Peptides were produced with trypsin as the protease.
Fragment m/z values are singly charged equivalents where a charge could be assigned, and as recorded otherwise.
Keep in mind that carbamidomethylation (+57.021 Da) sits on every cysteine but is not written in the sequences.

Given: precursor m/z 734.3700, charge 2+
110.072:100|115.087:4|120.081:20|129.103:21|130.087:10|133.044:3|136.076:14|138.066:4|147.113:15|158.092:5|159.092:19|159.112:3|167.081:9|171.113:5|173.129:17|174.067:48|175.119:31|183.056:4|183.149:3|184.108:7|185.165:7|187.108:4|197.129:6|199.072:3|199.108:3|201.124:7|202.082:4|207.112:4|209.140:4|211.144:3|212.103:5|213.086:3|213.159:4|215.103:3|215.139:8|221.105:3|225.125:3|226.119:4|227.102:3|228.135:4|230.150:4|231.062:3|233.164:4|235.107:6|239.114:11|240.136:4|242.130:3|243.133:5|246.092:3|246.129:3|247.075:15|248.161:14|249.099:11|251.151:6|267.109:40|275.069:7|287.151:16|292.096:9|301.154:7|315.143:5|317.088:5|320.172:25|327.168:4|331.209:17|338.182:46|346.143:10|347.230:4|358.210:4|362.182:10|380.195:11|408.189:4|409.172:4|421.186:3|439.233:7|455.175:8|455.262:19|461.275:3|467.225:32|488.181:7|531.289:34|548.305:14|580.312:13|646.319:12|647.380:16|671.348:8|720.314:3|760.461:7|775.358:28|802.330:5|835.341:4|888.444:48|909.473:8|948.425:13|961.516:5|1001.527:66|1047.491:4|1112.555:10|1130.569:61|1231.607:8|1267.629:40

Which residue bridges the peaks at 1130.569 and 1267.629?
A difference of 137.060 is observed; it matches histidine (H), residue mass 137.059.

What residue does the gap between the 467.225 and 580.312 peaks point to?
Between the peaks lies a gap of 113.087, matching leucine or isoleucine (L/I), for which the residue mass is 113.084.

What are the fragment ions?
immonium H at 110.072; y9 at 1001.527; y10 at 1130.569; y8 at 888.444; b3 at 338.182; int(HE) at 267.109; y11 at 1267.629; y5 at 531.289; b4 at 467.225; y1 at 175.119; y7 at 775.358; b3-H2O at 320.172; a2 at 173.129; y3 at 331.209; b5 at 580.312; y6 at 646.319; int(LHE) at 380.195; int(HE-CO) at 239.114; int(HE-H2O) at 249.099; int(LHE-H2O) at 362.182; y10-H2O at 1112.555; int(EL-CO) at 215.139; b2 at 201.124; a4 at 439.233; int(LH) at 251.151; y1-NH3 at 158.092; int(EL) at 243.133; int(EL-H2O) at 225.125

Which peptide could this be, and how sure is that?
1) SLHELLEDAEGVR (90%)

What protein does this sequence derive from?
Axin isoform X1 (LOC118264093, A0A9R0E931, Spodoptera frugiperda), residues 78 to 90 (not unique: other genes encoding it, 3).

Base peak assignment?
The peak at m/z 110.072 is the ion immonium H, which here means the immonium ion of histidine.

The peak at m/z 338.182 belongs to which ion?
The ion b3 gives the peak at m/z 338.182; it corresponds to the first 3 residues (SLH), charge 1+.